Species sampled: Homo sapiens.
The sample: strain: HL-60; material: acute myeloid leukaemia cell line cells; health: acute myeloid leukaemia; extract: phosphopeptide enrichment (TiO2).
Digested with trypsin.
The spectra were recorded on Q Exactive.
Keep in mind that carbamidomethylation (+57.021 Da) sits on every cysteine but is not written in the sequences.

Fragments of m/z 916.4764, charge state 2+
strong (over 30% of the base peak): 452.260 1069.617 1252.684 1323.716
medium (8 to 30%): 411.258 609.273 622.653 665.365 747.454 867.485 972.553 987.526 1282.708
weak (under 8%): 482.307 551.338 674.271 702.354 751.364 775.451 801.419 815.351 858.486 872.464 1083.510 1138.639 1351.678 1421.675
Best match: SPLLAGGS[Phospho]PPQPVVPAHK (99%)
Modified residues: phosphorylation on S8 | Formula: C80H131N22O25P | Error: -0.6 ppm | Bonds covered: 7 of 17 | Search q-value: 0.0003 | From protein: Nucleoporin NUP35 (NUP35, Q8NFH5) | Protein's organism: Homo sapiens | Neutral mass: 1830.938 Da
Annotation: b(4) = 411.258 | y(4) = 452.260 | b(5) = 482.307 | y(5) = 551.338 | b(8)-H3PO4 = 665.365 | y(14)-H2O++ = 702.354 | y(7) = 747.454 | y(16)-H3PO4++ = 775.451 | y(8)-NH3 = 858.486 | precursor-H3PO4++ = 867.485 | y(9) = 972.553 | b(11)-H3PO4 = 987.526 | y(10) = 1069.617 | y(11)-H3PO4 = 1138.639 | y(13)-H3PO4 = 1252.684 | b(14)-H3PO4 = 1282.708 | y(14)-H3PO4 = 1323.716 | y(14) = 1421.675